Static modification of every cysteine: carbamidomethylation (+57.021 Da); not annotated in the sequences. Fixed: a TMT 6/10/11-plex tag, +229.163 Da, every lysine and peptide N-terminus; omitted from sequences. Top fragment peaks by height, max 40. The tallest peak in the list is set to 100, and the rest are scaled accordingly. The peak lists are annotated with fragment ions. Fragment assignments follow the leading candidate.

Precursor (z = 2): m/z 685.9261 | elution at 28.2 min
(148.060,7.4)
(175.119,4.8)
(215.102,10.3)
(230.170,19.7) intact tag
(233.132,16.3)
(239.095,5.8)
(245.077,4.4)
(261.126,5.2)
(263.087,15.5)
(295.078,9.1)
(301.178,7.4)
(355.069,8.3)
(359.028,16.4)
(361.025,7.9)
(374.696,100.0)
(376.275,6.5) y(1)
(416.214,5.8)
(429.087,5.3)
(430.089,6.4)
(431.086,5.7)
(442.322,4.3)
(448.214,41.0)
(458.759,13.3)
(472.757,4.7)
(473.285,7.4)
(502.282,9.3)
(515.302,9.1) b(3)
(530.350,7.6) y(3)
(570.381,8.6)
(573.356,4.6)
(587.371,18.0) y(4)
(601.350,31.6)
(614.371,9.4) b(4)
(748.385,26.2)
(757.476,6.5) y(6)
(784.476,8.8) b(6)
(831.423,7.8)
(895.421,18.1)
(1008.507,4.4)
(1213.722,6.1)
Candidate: GEVVAVGPGK
Posterior probability: 90%
PTMs: only the fixed ones | Formula: C56[13C]8H109N13[15N]2O17 | Calculated monoisotopic mass: 1369.8335 Da | Precursor error: +3.0 ppm | Explained intensity: 17% | Bond coverage: 5 of 9 | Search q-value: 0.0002 | Protein: Co-chaperonin GroES (groES, A0A6P1ZKX3) | Location: 38-47 | Protein's organism: Oceanidesulfovibrio marinus
Further peaks fit a co-eluting peptide: ASNVM(ox)M(ox)IVDE, charge 2, m/z 685.33; its peaks: y(1) 148.060, y(2) 263.087, b(3) 502.282, b(4) 601.350, b(5) 748.385, b(6) 895.421, b(7) 1008.507

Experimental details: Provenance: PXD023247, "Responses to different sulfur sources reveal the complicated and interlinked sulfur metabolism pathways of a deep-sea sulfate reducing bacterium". Organism of origin: Oceanidesulfovibrio marinus. Sample details: run type: fraction series; strain: CS1; material: cells. The enzyme used for digestion was trypsin. Fragment spectra were generated by HCD and measured on Q Exactive Plus.